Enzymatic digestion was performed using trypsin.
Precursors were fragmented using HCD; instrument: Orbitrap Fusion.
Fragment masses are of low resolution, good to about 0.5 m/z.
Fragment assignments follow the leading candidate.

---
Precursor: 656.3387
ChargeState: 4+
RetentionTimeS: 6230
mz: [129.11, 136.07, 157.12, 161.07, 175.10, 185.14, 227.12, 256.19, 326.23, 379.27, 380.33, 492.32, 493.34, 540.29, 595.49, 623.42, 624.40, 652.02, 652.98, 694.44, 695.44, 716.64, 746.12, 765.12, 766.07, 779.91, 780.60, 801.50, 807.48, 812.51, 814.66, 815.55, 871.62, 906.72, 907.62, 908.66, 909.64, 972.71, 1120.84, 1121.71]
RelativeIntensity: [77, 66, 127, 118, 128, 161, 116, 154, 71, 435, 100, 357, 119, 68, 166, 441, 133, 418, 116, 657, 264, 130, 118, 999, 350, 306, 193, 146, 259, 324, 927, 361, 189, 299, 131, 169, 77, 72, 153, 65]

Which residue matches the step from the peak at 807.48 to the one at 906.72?
Difference 99.24, in line with valine (V) (residue mass 99.07).

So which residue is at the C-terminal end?
The residue is arginine (R).

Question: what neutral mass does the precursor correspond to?
Computed: 2621.326 Da. Method: (m/z − 1.00728) × 4.

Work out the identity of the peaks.
y1 +R at 175.10, y3 +GF at 379.27, y4 +L at 492.32, y5 +M at 623.42, y6 +A at 694.44, y7 +I at 807.48, y8 +V at 906.72, y19^2+ at 1120.84, y20^3+ +P at 779.91, y21^3+ +P at 812.51, b13^2+ at 746.12, b16^2+ +PEV at 908.66, y1-18 at 157.12, a2 at 161.07, precursor-18^4+ at 652.02, y3 isotope at 380.33, y4 isotope at 493.34, y5 isotope at 624.40, y6 isotope at 695.44, y8 isotope at 907.62

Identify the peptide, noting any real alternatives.
GMPPPSNWRQPELPEVIAMLGFR (confidence 99%)

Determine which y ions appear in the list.
y1, y3, y4, y5, y6, y7, y8, y19, y20 and y21.

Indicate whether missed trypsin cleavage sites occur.
1; cleavage was missed after R9.

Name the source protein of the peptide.
Catenin delta-1 (Ctnnd1, P30999), residues 356 to 378 (other genes whose proteins hold it: 2).

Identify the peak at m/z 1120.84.
What appears at m/z 1120.84 is y19^2+, namely the last 19 residues (PSNWRQPELPEVIAMLGFR), charge 2+.